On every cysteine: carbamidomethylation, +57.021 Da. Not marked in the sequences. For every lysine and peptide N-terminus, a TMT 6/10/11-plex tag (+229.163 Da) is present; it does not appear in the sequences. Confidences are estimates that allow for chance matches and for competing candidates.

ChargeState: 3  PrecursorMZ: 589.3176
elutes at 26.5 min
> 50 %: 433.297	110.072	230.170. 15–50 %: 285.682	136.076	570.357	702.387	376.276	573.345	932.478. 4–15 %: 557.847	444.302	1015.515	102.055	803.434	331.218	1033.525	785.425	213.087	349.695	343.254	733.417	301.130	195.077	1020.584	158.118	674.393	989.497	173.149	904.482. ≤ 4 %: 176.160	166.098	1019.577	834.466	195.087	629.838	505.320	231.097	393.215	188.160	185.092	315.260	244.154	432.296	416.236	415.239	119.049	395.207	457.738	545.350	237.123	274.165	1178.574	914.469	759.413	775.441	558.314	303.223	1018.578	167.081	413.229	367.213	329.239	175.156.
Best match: TLEETQ(+0.98)TYHGK
Probability: 0.99
Modifications: deamidation on Q6
Theoretical neutral mass: 1764.9300 Da
Precursor error: +0.6 ppm
Share of listed intensity explained: 81%
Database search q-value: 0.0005
Order not fixed by the main ion series: none
Peaks accounted for:
102.06 → imm(E)
110.07 → imm(H)
136.08 → imm(Y)
195.09 → internal-HG
213.09 → internal-ET-18
230.17 → cleaved tag
231.10 → internal-ET
285.68 → y3^2
301.13 → internal-YH
303.22 → a1
331.22 → b1
367.21 → y4^2
376.28 → y1
433.30 → y2
444.30 → b2
545.35 → a3
570.36 → y3
573.35 → b3
674.39 → a4
702.39 → b4
733.42 → y4
775.44 → a5
785.43 → b5-18
803.43 → b5
834.47 → y5
904.48 → a6
914.47 → b6-18
932.48 → b6
1015.52 → b7-18
1033.53 → b7
1178.57 → b8-18

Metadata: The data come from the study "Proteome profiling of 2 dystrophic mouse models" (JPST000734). Derived from Mus musculus. Conditions of this sample: strain: C57BL/6 background; material: tibialis anterior muscle; health: mixed: healthy and Duchenne muscular dystrophy models; multiplexed genotypes: wild type, mdx, mdx52 (3 mice each); fraction: IEF fraction 68. The digestion used trypsin. Instrument and fragmentation method: Q Exactive, HCD.